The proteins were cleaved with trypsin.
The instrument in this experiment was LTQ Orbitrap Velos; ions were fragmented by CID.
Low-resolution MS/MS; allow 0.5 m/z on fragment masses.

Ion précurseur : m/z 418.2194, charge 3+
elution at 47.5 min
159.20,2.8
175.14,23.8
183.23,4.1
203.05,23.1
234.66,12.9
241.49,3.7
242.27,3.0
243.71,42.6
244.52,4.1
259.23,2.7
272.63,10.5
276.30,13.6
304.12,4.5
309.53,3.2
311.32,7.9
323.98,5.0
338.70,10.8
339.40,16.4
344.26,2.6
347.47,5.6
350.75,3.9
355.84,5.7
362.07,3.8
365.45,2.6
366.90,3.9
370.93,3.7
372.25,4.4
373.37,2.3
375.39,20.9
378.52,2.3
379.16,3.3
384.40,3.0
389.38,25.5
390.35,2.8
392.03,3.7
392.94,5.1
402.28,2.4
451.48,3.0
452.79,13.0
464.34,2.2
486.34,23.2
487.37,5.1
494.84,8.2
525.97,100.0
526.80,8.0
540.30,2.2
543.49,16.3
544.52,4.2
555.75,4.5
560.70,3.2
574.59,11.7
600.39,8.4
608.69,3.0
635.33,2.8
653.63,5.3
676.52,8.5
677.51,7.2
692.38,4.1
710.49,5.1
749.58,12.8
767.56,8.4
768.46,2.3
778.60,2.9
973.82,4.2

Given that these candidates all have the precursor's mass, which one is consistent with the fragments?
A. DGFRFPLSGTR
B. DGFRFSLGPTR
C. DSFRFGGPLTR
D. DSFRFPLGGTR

Chosen: C (DSFRFGGPLTR). Matched b and y ions: 3 for A, 8 for B, 15 for C and 8 for D.

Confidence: confident, 99%
Peak assignments: y1 or a2 175.14, b2 203.05, y4++ 243.71, y2-NH3 259.23, y5++ 272.63, y2 276.30, b6++ 355.84, y3-NH3 372.25, b7-H2O++ 375.39, b7++ 384.40, y3 389.38, y3 M+1 390.35, y4 486.34, y4 M+1 487.37, y9++ 525.97, y5 543.49, y5 M+1 544.52, y6 600.39, b6 710.49, b7 767.56, b7 M+1 768.46